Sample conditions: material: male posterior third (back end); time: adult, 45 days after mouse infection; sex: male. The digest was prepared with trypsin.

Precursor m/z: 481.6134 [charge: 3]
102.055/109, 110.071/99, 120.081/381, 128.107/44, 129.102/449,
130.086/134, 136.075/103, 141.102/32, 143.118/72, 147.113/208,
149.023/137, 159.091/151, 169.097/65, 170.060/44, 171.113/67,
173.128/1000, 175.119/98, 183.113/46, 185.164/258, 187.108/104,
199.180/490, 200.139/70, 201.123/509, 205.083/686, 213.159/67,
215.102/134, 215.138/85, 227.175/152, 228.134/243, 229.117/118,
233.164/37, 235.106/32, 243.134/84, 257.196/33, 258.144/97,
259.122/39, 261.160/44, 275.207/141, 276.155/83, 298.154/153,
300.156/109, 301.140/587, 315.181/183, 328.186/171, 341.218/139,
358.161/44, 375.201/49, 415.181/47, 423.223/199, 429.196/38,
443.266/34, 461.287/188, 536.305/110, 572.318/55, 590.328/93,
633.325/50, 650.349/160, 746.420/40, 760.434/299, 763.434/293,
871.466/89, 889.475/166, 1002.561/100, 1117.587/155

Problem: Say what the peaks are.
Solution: 147.11 [y1]; 275.21 [y2]; 461.29 [y3]; 590.33 [y4]; 760.43 [y6]; 889.48 [y7]; 1002.56 [y8]; 1117.59 [y9]; 227.18 [b2]; 129.10 [y1-H2O]; 130.09 [y1-NH3]; 257.20 [y2-H2O]; 572.32 [y4-H2O]; 871.47 [y7-H2O]; 199.18 [a2]; 300.16 [int. LEG]; 328.19 [int. LVD]; 358.16 [int. DLE]; 415.18 [int. DLEG]; 429.20 [int. EGLE]; 102.06 [Imm-E]; 159.09 [Imm-W]

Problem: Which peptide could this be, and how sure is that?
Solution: ILVDLEGLEWKK (confident)

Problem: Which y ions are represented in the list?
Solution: y1, y2, y3, y4, y6, y7, y8 and y9.